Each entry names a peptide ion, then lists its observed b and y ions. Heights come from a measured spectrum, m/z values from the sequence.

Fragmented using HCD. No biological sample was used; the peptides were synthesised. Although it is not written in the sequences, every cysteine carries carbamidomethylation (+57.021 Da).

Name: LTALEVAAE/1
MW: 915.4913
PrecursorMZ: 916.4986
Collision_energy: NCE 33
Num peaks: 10
148.060 23 y1
215.139 42 b2
219.098 42 y2
286.176 100 b3
290.135 10 y3
399.260 48 b4
528.303 96 b5
627.371 46 b6
698.408 23 b7
803.415 19 y8

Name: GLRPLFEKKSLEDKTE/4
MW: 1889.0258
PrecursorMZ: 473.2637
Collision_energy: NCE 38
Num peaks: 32
148.060 36 y1
164.111 15 b3++
171.113 11 b2
212.637 1 b4++
249.108 28 y2
269.179 4 b5++
327.214 100 b3
377.203 15 y3
386.233 3 b10+++
407.235 3 b7++
424.267 20 b4
475.245 5 y8++
492.230 18 y4
505.284 1 b13+++
535.329 5 b9++
537.351 96 b5
539.293 8 y9++
547.982 2 b14+++
578.846 9 b10++
603.814 5 y10++
621.273 10 y5
635.388 3 b11++
677.348 4 y11++
684.419 20 b6
699.909 3 b12++
734.357 3 y6
757.422 2 b13++
813.462 15 b7
821.389 10 y7
941.557 9 b8
949.484 8 y8
1077.579 2 y9

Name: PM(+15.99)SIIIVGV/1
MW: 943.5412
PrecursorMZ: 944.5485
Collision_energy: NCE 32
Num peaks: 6
245.095 29 b2
332.127 25 b3
445.212 83 b4
558.296 100 b5
671.380 44 b6
770.448 17 b7

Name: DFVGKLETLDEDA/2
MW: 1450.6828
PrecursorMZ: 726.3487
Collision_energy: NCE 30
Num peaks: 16
205.082 55 y2
263.103 100 b2
334.124 6 y3
362.171 20 b3
419.193 7 b4
449.151 9 y4
547.287 8 b5
660.372 16 b6
663.283 5 y6
789.414 23 b7
890.462 12 b8
1003.546 10 b9
1090.526 27 y10
1118.573 23 b10
1189.595 12 y11
1247.615 6 b11

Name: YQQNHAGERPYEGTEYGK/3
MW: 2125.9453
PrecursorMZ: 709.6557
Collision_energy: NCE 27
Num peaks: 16
147.113 17 y1
204.134 24 y2
292.129 36 b2
367.198 30 y3
600.288 13 y10++
671.290 12 b5
693.320 31 y12++
728.839 40 y13++
797.368 20 y14++
816.363 13 b14++
854.390 42 y15++
880.885 56 b15++
918.419 100 y16++
928.391 10 b8
962.416 12 b16++
990.927 24 b17++

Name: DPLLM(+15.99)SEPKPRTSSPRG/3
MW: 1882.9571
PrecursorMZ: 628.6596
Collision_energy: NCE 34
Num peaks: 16
213.087 34 b2
326.171 52 b3
329.193 2 y3
416.225 1 y4
429.233 7 y8++
439.255 10 b4
541.807 78 y10++
586.291 3 b5
604.305 2 y6
606.328 11 y11++
640.837 4 b11++
649.844 69 y12++
691.361 100 b12++
723.362 71 y13++
779.904 61 y14++
836.446 18 y15++

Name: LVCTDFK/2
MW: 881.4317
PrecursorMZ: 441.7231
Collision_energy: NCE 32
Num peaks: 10
147.113 14 y1
213.160 15 b2
294.181 59 y2
335.647 3 y5++
373.190 3 b3
385.181 1 y6++
409.208 15 y3
510.256 18 y4
670.286 100 y5
769.355 33 y6

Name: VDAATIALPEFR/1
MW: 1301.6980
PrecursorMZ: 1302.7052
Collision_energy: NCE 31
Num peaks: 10
175.119 16 y1
322.187 28 y2
458.225 5 b5
548.283 17 y4
571.309 5 b6
642.346 6 b7
661.367 6 y5
755.430 4 b8
845.488 3 y7
1088.610 100 y10

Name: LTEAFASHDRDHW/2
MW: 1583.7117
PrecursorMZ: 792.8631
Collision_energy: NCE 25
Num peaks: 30
205.097 2 y1
215.139 10 b2
342.156 24 y2
344.182 9 b3
415.219 15 b4
457.183 4 y3
476.705 2 y7++
512.223 4 y8++
562.287 5 b5
585.757 15 y9++
613.284 20 y4
621.276 28 y10++
622.289 11 b11++
633.324 4 b6
685.797 31 y11++
690.818 100 b12++
720.356 2 b7
728.311 13 y5
736.321 26 y12++
857.415 3 b8
865.370 16 y6
952.402 30 y7
972.442 9 b9
1023.439 26 y8
1128.543 3 b10
1170.508 16 y9
1241.545 7 y10
1243.570 16 b11
1370.587 4 y11
1380.629 1 b12

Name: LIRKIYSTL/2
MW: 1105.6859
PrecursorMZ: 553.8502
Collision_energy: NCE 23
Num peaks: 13
132.102 7 y1
227.175 6 b2
233.150 33 y2
320.182 14 y3
383.277 5 b3
437.779 15 b7++
483.245 15 y4
488.303 100 b8++
497.308 55 y8++
624.456 30 b5
724.424 4 y6
787.519 38 b6
874.551 28 b7

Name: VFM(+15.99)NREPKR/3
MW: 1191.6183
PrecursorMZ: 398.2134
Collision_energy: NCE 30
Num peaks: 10
175.119 19 y1
200.637 5 y3++
247.144 4 b2
303.214 2 y2
343.209 1 y5++
400.230 6 y6++
400.267 8 y3
473.748 41 y7++
529.309 2 y4
547.282 100 y8++